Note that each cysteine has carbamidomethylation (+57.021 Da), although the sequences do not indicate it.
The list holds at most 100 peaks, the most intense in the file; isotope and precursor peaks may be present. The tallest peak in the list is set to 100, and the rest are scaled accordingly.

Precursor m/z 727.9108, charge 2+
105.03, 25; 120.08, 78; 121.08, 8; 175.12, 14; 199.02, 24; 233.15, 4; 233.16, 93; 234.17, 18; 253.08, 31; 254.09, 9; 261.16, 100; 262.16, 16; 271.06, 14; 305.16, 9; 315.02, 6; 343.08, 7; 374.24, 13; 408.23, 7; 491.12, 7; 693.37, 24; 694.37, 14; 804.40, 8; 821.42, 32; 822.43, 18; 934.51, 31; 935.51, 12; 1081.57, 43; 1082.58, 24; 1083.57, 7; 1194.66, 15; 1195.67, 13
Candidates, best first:
  FLIFLQGNSIFR [99%]
Modified residues: none
Chemical formula: C71H107N17O16
Mass error: -0.8 ppm
Intensity explained: 82%
Cleavages seen: 6 of 11
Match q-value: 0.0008
Protein: Pro-epidermal growth factor (Egf, P07522)
Residues: 48-59
Organism: Rattus norvegicus
Observed mass: 1453.807 Da
Marked peaks: 120.08: immonium F, 121.08: immonium F iso1, 175.12: y1+, 233.16: a2+, 234.17: a2+ iso1, 261.16: b2+, 262.16: b2+ iso1, 305.16: y2-NH3+, 374.24: b3+, 693.37: y6+, 694.37: y6+ iso1, 804.40: y7-NH3+, 821.42: y7+, 822.43: y7+ iso1, 934.51: y8+, 935.51: y8+ iso1, 1081.57: y9+, 1082.58: y9+ iso1, 1083.57: y9+ iso2, 1194.66: y10+, 1195.67: y10+ iso1

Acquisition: The sample analysed here came from Rattus norvegicus. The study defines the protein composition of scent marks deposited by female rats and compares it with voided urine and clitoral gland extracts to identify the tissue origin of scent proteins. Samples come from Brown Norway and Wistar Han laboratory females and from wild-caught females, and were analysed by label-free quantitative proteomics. Sample conditions: method: nanoLC-MS/MS, data-dependent acquisition, label-free. The proteins underwent trypsin digestion.